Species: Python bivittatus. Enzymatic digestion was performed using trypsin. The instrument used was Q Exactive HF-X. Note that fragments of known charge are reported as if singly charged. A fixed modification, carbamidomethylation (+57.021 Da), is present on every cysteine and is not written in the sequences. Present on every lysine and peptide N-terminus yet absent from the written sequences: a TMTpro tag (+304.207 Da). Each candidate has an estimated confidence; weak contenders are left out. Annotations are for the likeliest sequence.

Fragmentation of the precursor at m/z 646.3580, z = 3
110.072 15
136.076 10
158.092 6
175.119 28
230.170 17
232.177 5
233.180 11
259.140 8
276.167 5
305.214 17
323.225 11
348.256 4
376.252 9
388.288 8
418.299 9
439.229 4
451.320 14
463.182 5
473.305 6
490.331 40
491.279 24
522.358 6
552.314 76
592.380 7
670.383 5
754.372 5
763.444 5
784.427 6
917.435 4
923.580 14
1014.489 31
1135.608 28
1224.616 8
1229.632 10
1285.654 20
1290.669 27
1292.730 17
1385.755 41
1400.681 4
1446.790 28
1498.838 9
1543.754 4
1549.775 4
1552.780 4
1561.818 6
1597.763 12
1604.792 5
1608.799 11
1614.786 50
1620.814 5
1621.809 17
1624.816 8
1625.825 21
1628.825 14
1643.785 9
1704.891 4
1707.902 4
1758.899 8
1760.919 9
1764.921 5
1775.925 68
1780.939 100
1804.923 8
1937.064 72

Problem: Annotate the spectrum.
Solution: 175.119 [y1 +R] | 276.167 [y2 +T] | 439.229 [y3 +Y] | 552.314 [y4 +L] | 754.372 [y6 +SD] | 917.435 [y7 +Y] | 1014.489 [y8 +P] | 1446.790 [y9 +K] | 1561.818 [y10 +D] | 376.252 [b1 +A] | 491.279 [b2 +D] | 923.580 [b3 +K] | 1385.755 [b7] | 1498.838 [b8 +L] | 158.092 [y1-NH3] | 259.140 [y2-NH3] | 348.256 [a1] | 1937.064 [prec] | 463.182 [internal PYSD] | 136.076 [Y immonium] | 305.214 [cleaved tag]

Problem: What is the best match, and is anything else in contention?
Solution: ADKPYSDLYTR
Posterior probability: 0.99
Lower-ranked matches: none found

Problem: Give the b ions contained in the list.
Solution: b1, b2, b3, b7 and b8.

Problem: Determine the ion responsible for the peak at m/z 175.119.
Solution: m/z 175.119: y1, the last residue (R), charge 1+.

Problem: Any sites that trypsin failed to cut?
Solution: No.

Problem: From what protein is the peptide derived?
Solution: Leucine-rich repeat flightless-interacting protein 2 (LRRFIP2, A0A9F5ICL1), residues 295 to 305.